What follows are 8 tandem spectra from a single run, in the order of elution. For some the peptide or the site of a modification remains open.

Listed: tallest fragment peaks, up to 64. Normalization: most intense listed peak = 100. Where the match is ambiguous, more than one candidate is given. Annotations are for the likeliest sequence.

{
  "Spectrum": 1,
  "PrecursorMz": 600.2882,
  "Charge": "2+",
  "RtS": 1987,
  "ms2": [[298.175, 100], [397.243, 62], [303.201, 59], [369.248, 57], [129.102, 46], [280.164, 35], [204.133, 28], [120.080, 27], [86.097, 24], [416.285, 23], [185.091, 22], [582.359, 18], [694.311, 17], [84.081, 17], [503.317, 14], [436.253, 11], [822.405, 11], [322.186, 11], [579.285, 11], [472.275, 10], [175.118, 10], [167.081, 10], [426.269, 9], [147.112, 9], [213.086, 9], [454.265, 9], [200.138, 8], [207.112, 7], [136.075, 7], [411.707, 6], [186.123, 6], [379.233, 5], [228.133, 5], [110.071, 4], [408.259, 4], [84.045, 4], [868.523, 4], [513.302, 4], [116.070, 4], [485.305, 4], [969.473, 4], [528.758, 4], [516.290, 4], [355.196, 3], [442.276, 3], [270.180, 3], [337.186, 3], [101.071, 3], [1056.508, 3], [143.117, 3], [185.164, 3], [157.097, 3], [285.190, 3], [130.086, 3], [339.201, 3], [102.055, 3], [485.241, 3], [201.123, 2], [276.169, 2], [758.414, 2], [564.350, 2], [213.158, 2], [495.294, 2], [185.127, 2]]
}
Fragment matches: 175.12: y1 +R; 322.19: y2 +F; 579.29: y4 +QE; 694.31: y5 +D; 822.41: y6 +K; 411.71: y6 2+; 969.47: y7 +F; 485.24: y7 2+; 1056.51: y8 +S; 528.76: y8 2+; 213.09: b2-H2O; 116.07: a1; 84.05: immonium E-H2O; 84.08: immonium K-NH3; 101.07: immonium Q; 102.06: immonium E; 120.08: immonium F
Best candidate: [+42.0106]-TSFKDQEFR
Est. probability: 90%
Alternative assignments: -
Chemical formula: C53H78N14O18; Calculated monoisotopic mass: 1198.5619 Da; Mass error: -0.0 ppm; Species: Phaeodactylum tricornutum

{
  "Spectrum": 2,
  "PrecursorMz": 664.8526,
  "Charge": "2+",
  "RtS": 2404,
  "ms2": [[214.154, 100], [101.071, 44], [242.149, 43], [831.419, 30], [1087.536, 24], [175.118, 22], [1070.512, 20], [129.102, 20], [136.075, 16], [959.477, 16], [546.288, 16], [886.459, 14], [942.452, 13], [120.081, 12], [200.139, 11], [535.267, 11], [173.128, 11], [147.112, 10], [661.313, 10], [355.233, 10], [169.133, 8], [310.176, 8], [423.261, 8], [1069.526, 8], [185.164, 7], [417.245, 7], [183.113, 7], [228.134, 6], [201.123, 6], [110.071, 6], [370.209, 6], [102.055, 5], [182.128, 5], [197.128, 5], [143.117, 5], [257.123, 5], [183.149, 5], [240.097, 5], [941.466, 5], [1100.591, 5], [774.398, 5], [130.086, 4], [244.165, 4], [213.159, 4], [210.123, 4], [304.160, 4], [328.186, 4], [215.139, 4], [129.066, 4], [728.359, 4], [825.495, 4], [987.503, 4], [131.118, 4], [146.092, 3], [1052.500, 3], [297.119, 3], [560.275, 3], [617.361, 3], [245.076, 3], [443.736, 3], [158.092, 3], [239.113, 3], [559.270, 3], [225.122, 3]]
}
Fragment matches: 175.12: y1 +R; 959.48: y7; 1087.54: y8 +Q; 242.15: b2 +QL; 370.21: b3 +Q; 158.09: y1-NH3; 941.47: y7-H2O; 942.45: y7-NH3; 1069.53: y8-H2O; 1070.51: y8-NH3; 535.27: y8-H2O 2+; 225.12: b2-NH3; 101.07: a1; 214.15: a2; 102.06: immonium E
Best candidate: QLQEEERQLR
Est. probability: 75%
Alternative assignments: -

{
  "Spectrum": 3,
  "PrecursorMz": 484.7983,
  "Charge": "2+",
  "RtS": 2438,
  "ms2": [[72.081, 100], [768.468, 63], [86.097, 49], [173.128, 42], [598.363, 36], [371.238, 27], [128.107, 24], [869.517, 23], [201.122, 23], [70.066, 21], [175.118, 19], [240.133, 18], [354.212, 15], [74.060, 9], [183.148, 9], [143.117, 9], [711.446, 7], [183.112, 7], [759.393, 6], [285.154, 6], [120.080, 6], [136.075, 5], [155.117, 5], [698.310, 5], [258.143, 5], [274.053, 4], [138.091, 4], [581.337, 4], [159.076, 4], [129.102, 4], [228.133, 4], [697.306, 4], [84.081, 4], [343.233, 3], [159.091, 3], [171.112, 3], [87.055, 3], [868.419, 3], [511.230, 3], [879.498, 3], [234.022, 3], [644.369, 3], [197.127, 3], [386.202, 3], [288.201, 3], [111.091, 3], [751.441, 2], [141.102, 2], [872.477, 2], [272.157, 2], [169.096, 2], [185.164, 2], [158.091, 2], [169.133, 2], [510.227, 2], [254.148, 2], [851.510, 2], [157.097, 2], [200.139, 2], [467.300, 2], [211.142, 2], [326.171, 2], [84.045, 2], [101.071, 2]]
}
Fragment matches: 175.12: y1 +R; 371.24: y3 +PV; 711.45: y6 +LNL; 768.47: y7 +G; 869.52: y8 +T; 201.12: b2 +VT; 258.14: b3 +G; 158.09: y1-NH3; 354.21: y3-NH3; 467.30: y4-NH3; 751.44: y7-NH3; 851.51: y8-H2O; 183.11: b2-H2O; 240.13: b3-H2O; 173.13: a2; 143.12: GL-CO internal; 159.08: TG internal; 169.13: PV-CO internal; 171.11: GL internal; 183.15: LP-CO internal; 197.13: PV internal; 200.14: LN-CO internal; 211.14: LP internal; 228.13: LN internal; 254.15: TGL-H2O internal; 272.16: TGL internal; 285.15: GLN internal; 386.20: TGLN internal; 70.07: immonium P; 72.08: immonium V; 74.06: immonium T; 86.10: immonium L/I; 87.06: immonium N
Best candidate: VTGLNLPVR
Est. probability: 99%
Alternative assignments: -
Chemical formula: C43H77N13O12; Calculated monoisotopic mass: 967.5815 Da; Mass error: +0.6 ppm; Species: Phaeodactylum tricornutum

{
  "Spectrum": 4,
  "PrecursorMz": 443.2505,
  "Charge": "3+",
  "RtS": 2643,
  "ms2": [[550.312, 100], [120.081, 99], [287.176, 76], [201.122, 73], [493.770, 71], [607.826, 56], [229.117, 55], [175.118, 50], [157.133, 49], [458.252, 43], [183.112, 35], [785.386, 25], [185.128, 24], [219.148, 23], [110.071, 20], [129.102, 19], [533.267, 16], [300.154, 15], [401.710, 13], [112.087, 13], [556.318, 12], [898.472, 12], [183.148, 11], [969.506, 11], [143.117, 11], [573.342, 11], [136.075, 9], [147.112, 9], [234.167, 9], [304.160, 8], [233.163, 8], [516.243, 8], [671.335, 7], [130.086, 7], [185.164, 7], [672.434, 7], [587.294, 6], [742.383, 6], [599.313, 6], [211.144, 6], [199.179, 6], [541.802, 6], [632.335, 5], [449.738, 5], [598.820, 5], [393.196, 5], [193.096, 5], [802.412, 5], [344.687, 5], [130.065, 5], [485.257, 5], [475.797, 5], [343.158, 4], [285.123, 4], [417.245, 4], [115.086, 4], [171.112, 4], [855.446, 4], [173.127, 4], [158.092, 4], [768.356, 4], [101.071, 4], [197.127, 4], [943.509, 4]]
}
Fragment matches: 175.12: y1 +R; 304.16: y2 +E; 573.34: y4 +LR; 287.18: y4 2+; 344.69: y5 2+ +D; 802.41: y6 +N; 401.71: y6 2+; 458.25: y7 2+ +L; 493.77: y8 2+ +A; 550.31: y9 2+ +L; 607.83: y10 2+ +D; 229.12: b2 +LD; 158.09: y1-NH3; 556.32: y4-NH3; 785.39: y6-NH3; 393.20: y6-NH3 2+; 898.47: y7-NH3; 449.74: y7-NH3 2+; 969.51: y8-NH3; 485.26: y8-NH3 2+; 541.80: y9-NH3 2+; 598.82: y10-H2O 2+; 599.31: y10-NH3 2+; 201.12: a2; 157.13: LA-CO internal; 185.13: LA internal; 300.15: DLA internal; 343.16: LND internal; 112.09: immonium R-NH3
Best candidate: LDLALNDLRER
Est. probability: 99%
Alternative assignments: -
Chemical formula: C56H98N18O19; Calculated monoisotopic mass: 1326.7256 Da; Mass error: +3.1 ppm; Species: Phaeodactylum tricornutum

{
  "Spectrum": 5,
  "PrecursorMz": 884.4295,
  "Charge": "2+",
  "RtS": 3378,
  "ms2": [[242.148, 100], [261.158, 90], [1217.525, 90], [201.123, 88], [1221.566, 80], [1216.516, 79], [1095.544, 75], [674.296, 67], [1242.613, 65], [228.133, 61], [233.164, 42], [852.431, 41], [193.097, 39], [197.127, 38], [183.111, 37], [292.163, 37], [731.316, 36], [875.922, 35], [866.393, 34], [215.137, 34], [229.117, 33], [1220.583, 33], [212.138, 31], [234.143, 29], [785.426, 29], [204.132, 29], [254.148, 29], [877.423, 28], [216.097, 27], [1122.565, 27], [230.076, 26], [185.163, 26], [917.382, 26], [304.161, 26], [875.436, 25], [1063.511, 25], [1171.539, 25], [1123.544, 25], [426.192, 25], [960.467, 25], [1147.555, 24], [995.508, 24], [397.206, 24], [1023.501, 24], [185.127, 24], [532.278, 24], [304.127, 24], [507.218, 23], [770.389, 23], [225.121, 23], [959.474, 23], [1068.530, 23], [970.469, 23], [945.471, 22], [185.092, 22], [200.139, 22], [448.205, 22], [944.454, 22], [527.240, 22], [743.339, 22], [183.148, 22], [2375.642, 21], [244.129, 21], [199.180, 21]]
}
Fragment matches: 234.14: y2 +SK; 397.21: y3 +Y; 1095.54: y9; 1242.61: y10 +F; 917.38: b7; 507.22: b8-NH3 2+; 875.44: prec-H2O 2+; 875.92: prec-NH3 2+
Best candidate: YSM[+15.9949]KFEDILLDYSK
Est. probability: 90%
Alternative assignments: -
Chemical formula: C81H122N16O26S; Calculated monoisotopic mass: 1766.8437 Da; Mass error: +0.4 ppm

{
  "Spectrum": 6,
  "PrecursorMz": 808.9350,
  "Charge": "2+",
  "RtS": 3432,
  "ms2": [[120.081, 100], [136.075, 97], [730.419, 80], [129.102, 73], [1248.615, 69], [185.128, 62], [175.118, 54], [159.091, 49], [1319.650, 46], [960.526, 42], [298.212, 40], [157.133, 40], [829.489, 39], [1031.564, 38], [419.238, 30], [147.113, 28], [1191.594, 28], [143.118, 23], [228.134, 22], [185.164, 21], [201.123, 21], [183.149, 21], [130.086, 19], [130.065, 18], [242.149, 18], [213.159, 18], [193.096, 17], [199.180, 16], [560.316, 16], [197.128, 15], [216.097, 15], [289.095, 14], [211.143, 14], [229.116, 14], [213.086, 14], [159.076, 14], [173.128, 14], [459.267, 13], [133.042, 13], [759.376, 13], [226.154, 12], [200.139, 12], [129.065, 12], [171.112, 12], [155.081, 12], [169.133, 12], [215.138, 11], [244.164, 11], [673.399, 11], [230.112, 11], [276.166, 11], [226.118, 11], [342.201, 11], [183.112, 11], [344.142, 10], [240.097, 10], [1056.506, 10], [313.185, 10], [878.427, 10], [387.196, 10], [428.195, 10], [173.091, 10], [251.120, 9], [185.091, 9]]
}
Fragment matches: 175.12: y1 +R; 459.27: y4 +GVQ; 560.32: y5 +T; 673.40: y6 +L; 730.42: y7 +G; 829.49: y8 +V; 960.53: y9 +M; 1031.56: y10 +A; 1191.59: y11 +C[+57.0215]; 1248.62: y12 +G; 1319.65: y13 +A; 185.13: b2 +AL; 298.21: b3 +L; 157.13: a2; 242.15: LAG internal; 289.10: AGC[+57.0215] internal; 133.04: immonium C(cam)
Best candidate: ALLAGC[+57.0215]AMVGLTGVQR
Est. probability: 99%
Alternative assignments: -
Chemical formula: C68H121N21O20S2; Calculated monoisotopic mass: 1615.8538 Da; Mass error: +1.0 ppm; Species: Phaeodactylum tricornutum

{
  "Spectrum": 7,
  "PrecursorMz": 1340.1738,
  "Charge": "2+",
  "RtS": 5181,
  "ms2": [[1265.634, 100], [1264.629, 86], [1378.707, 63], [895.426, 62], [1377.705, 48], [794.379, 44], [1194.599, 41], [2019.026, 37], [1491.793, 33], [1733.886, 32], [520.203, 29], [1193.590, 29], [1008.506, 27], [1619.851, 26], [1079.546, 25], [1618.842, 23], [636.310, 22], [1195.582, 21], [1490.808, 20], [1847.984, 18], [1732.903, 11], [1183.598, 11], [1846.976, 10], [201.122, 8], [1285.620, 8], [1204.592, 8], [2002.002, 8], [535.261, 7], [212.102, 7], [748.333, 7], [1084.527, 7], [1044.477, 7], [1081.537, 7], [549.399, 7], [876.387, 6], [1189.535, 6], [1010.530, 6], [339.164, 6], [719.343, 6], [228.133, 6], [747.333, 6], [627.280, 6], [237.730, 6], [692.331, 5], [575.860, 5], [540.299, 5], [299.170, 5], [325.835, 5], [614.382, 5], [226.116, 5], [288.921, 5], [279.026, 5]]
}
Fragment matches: 535.26: y4; 636.31: y5 +T; 794.38: y7 +GT; 895.43: y8 +T; 1008.51: y9 +I; 1079.55: y10 +A; 1193.59: y11 +N; 1264.63: y12 +A; 1377.71: y13 +I; 1490.81: y14 +L; 1618.84: y15 +Q; 1732.90: y16 +N; 201.12: b2 +LS; 719.34: b7; 1189.54: b11; 1044.48: b10-NH3; 1285.62: b12-NH3; 212.10: NP internal; 228.13: LN internal; 299.17: IAN internal; 520.20: PSYGD internal; 1194.60: y11 iso1; 1265.63: y12 iso1; 1378.71: y13 iso1; 1619.85: y15 iso1
Best candidate: LSNPSYGDLNQLIANAITGTTC[+57.0215]SLR
Est. probability: 99%
Alternative assignments: -
Chemical formula: C113H187N33O40S; Calculated monoisotopic mass: 2678.3334 Da; Mass error: -0.1 ppm

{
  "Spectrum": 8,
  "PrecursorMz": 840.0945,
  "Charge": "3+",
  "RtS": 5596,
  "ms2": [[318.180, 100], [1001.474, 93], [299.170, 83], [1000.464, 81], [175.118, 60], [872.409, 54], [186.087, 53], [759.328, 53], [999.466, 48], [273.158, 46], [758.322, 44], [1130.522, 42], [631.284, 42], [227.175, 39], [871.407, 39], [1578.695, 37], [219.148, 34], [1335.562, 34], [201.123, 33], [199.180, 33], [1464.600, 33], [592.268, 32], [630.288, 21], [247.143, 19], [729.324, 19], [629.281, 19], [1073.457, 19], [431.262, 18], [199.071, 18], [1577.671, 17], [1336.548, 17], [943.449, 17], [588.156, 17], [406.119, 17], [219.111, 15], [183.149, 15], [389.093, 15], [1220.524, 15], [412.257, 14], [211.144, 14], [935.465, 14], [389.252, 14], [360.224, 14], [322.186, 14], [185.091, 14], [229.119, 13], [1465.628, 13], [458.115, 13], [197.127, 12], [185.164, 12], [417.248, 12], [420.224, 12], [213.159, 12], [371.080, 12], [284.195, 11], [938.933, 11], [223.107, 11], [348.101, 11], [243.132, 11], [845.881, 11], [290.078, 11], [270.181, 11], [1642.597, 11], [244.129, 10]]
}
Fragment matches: 420.22: y3 +SWK; 592.27: y5 +GD; 729.32: y6 +H; 1073.46: y9 +TNE; 1220.52: y10 +F; 1335.56: y11 +D; 1464.60: y12 +E; 1577.67: y13 +L; 845.88: y14 2+ +L; 318.18: b3 +VAF; 417.25: b4 +V; 389.25: a4
Best candidate: VAFVLLGQLLEDFTNEHGDSWK
Est. probability: 99%
Alternative assignments: -
Chemical formula: C116H172N28O35; Calculated monoisotopic mass: 2517.2540 Da; Mass error: +3.0 ppm; Species: Phaeodactylum tricornutum

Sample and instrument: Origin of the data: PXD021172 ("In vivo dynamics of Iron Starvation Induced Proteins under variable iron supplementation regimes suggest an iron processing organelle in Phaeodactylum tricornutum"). Sample source (organism): Phaeodactylum tricornutum. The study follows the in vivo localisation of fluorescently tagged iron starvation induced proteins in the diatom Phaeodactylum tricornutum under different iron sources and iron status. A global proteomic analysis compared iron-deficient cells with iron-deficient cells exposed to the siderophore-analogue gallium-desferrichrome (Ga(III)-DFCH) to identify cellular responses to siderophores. The sample: material: cells. Digestion of the proteins employed trypsin. The mass spectrometer used for acquisition was Q Exactive Plus.